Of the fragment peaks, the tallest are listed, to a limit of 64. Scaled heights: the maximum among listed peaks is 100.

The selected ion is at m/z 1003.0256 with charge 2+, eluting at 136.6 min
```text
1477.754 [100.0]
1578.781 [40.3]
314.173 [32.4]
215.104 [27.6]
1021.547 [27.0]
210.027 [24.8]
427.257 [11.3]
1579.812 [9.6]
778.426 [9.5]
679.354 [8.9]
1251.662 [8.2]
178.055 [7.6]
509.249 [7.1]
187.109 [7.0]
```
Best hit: DVVITPEMVGSVVGIYNGR (very strong, 99%)
Chemical formula: C88H145N23O28S
Calculated mass: 2004.0350 Da
Matched intensity: 74%
Backbone bonds with an ion: 9 of 18
Source protein: 40S ribosomal protein S15, putative (Tc00.1047053511809.130, Q4DGZ5)
Position in protein: 89-107
Order taken from the database: D1-V2, P6-E7, M8-V9, G10-V12, G14-I15, Y16-R19
Annotated peaks:
```text
1477.754 [100.0] y14
1578.781 [40.3] n/a
314.173 [32.4] b3
215.104 [27.6] b2
1021.547 [27.0] y10
210.027 [24.8] n/a
427.257 [11.3] b4
1579.812 [9.6] n/a
778.426 [9.5] y7
679.354 [8.9] y6
1251.662 [8.2] y12
178.055 [7.6] n/a
509.249 [7.1] y4
187.109 [7.0] a2
```

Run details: Organisms in this study: Leishmania tarentolae and Trypanosoma cruzi strain CL Brener. enzyme=trypsin. The mass spectrometer used for acquisition was Q Exactive.